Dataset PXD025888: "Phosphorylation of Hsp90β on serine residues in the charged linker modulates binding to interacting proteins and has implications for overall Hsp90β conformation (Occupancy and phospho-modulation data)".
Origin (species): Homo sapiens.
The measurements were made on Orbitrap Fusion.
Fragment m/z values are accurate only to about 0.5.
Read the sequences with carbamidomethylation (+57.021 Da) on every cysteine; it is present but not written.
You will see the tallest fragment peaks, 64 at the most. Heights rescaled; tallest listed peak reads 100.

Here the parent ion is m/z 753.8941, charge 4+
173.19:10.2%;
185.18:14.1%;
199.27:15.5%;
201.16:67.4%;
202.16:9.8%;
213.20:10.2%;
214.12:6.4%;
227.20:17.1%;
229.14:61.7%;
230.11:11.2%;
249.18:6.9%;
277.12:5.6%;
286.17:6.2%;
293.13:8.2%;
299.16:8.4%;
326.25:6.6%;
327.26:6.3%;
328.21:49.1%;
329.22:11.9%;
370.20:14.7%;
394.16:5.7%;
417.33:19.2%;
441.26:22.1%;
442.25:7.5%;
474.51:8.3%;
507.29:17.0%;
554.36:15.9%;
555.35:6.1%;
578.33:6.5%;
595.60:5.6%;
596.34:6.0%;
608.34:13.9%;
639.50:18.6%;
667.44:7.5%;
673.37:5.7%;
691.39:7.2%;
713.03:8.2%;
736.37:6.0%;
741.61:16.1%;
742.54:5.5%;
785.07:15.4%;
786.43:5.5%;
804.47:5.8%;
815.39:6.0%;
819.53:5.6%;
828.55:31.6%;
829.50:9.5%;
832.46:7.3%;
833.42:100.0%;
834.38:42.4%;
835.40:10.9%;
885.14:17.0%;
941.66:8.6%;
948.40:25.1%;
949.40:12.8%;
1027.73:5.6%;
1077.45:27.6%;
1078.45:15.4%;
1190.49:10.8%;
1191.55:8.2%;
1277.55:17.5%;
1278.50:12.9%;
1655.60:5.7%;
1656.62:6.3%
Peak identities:
185.18,y1 +R(+10.01)
299.16,y2 +N
370.20,y3 +A
507.29,y4 +H
608.34,y5 +T
736.37,y6 +Q
833.42,y7 +P
417.33,y7(2+)
948.40,y8 +D
1077.45,y9 +E
1190.49,y10 +L
1277.55,y11 +S
713.03,y12(2+) +F
741.61,y13(2+) +G
785.07,y14(2+) +S
828.55,y15(2+) +S
885.14,y16(2+) +L
941.66,y17(2+) +L
1027.73,y19(2+) +TA
229.14,b2 +DL
328.21,b3 +V
441.26,b4 +I
554.36,b5 +L
667.44,b6 +L
815.39,y7-18
819.53,y15-18(2+)
201.16,a2
639.50,y11(2+) or a6
442.25,b4 M+1
555.35,b5 M+1
834.38,y7 M+1
949.40,y8 M+1
1078.45,y9 M+1
1191.55,y10 M+1
1278.50,y11 M+1
Candidates, best first:
#1 DLVILLYETALLSSGFSLEDPQTHANR(+10.01), 99%
Mods: a heavy SILAC label on R27
Chemical formula: C128[13C]6H212N30[15N]4O44
Precursor mass error: -0.2 ppm
Bonds covered: 23 of 26
Source protein: Heat shock protein HSP 90-alpha (HSP90AA1, P07900)
Residues: 661-687
Precursor neutral mass: 3011.547 Da
Order taken from the database: D1-L2, Y7-E8, T9-A10